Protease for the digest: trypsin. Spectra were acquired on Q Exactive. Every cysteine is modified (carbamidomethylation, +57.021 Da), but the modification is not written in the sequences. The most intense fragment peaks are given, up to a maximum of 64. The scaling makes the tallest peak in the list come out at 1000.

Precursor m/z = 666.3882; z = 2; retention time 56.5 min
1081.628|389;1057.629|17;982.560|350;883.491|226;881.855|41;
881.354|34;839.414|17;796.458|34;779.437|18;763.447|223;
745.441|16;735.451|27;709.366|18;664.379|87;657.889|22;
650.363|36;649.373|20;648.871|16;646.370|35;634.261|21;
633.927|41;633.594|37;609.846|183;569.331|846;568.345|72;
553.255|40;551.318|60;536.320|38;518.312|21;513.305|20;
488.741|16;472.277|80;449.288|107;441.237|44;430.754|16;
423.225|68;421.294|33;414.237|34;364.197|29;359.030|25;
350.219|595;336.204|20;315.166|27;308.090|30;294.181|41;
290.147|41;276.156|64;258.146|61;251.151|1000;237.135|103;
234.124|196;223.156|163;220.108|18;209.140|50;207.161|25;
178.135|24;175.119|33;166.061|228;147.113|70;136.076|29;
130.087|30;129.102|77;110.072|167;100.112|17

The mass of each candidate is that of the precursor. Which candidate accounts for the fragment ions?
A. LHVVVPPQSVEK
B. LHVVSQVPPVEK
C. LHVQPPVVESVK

Best fit: B

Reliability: 0.99
Assignments:
251.151	b_2
569.331	y_5
350.219	b_3
1081.628	y_10
982.560	y_9
883.491	y_8
763.447	b_7
609.846	y_11²⁺
110.072	imm(H)
223.156	a_2
449.288	b_4
237.135	internal HV
664.379	b_6
472.277	y_4
129.102	y_1-H2O
147.113	y_1
423.225	internal PPVE
276.156	y_2
258.146	y_2-H2O
551.318	y_5-H2O
209.140	internal HV-CO
294.181	internal VPP
536.320	b_5
646.370	b_6-H2O
796.458	y_7
414.237	internal VVSQ
421.294	a_4
130.087	y_1-NH3
315.166	internal VSQ
735.451	a_7
518.312	b_5-H2O
336.204	internal HVV
779.437	y_7-NH3
430.754	b_8²⁺
745.441	b_7-H2O